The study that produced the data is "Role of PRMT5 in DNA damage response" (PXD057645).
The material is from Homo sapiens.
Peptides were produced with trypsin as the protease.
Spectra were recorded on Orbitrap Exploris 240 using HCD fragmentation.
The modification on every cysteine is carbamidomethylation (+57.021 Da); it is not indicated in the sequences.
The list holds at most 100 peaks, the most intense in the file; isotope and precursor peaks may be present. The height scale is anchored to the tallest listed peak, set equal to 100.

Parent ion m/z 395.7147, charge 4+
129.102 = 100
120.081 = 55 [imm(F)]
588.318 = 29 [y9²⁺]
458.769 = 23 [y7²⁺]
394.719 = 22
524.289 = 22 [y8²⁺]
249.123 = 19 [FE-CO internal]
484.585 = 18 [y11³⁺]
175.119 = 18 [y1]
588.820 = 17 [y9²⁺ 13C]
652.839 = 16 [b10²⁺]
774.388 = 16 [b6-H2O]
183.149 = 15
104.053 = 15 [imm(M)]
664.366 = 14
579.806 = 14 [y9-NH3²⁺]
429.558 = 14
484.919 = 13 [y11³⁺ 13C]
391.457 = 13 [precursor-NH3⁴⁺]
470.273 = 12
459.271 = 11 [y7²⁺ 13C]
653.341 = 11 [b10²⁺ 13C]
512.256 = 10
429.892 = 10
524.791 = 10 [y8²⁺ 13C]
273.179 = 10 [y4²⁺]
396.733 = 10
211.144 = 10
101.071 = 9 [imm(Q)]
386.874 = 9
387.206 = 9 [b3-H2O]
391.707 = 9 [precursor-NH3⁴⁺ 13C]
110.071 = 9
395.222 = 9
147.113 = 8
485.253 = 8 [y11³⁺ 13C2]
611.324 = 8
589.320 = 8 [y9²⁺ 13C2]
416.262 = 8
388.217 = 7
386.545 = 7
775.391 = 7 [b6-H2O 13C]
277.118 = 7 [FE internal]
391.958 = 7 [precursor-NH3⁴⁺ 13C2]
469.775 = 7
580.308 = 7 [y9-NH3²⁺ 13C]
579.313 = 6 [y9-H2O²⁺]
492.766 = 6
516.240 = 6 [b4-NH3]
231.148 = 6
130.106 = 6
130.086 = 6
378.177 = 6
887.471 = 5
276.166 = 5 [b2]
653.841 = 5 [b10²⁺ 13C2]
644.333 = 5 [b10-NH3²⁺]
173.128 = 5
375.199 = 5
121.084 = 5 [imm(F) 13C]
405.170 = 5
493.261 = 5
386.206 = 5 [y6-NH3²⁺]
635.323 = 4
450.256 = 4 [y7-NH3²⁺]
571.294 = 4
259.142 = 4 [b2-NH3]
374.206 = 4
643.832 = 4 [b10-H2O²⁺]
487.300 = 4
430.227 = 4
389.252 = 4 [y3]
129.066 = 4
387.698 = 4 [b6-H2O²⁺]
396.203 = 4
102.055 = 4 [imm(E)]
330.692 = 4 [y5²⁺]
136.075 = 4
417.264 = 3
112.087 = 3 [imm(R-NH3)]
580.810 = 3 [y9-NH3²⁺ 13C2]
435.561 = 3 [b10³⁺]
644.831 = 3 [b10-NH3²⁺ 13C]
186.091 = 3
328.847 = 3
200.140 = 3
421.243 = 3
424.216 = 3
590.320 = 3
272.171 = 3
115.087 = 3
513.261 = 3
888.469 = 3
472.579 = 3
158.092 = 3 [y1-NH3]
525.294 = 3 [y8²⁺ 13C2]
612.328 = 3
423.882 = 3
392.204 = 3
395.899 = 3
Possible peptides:
1. KFEQMKQDRITR, probability 99%
Modifications: none
Explained intensity: 53%
Bond coverage: 10 of 11
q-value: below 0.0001
From protein: Polyadenylate-binding protein 1 (PABPC1, P11940)
Location: 279-290
Observed mass: 1578.830 Da
Order taken from the database: K6-Q7